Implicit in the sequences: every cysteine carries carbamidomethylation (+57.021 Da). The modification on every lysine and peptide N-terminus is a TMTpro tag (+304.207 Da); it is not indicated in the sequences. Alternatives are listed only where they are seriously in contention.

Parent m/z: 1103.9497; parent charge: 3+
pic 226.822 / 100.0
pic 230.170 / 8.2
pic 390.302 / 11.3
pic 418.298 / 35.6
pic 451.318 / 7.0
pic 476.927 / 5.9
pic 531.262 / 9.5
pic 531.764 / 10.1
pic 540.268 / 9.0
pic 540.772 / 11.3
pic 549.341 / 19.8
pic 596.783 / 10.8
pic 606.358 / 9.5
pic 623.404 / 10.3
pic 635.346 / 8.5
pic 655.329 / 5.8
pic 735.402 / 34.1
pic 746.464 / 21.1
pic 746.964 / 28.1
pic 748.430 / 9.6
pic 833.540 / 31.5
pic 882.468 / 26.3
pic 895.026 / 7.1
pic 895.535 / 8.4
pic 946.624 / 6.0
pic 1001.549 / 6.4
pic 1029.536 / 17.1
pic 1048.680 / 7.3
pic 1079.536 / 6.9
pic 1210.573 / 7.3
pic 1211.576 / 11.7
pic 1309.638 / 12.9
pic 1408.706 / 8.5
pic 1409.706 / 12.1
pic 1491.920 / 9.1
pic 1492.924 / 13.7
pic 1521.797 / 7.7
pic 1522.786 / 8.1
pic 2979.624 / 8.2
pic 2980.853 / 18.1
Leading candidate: GSWIDESMVVLPEAPPLHTLPLATK
Certainty: 0.99
Precursor error: -2.0 ppm; Bond coverage: 12 of 24; Order not shown by the fragments: G1-W3, D5-S7, P12-A14, P15-T19, P21-L22, A23-T24
Peaks accounted for: 833.540 is y5, 746.964 is y11 2+ iso1, 746.464 is y11 2+, 1492.924 is y11 iso1, 1309.638 is b9, 1409.706 is b10 iso1, 623.404 is y3, 748.430 is b4, 1491.920 is y11, 635.346 is b3, 1408.706 is b10, 895.535 is y14 2+ iso1, 1521.797 is b11, 1210.573 is b8, 895.026 is y14 2+, 451.318 is y1, 1079.536 is b7, 946.624 is y6

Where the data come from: Proteins were subjected to digestion with trypsin. For these measurements the instrument was Orbitrap Fusion Lumos.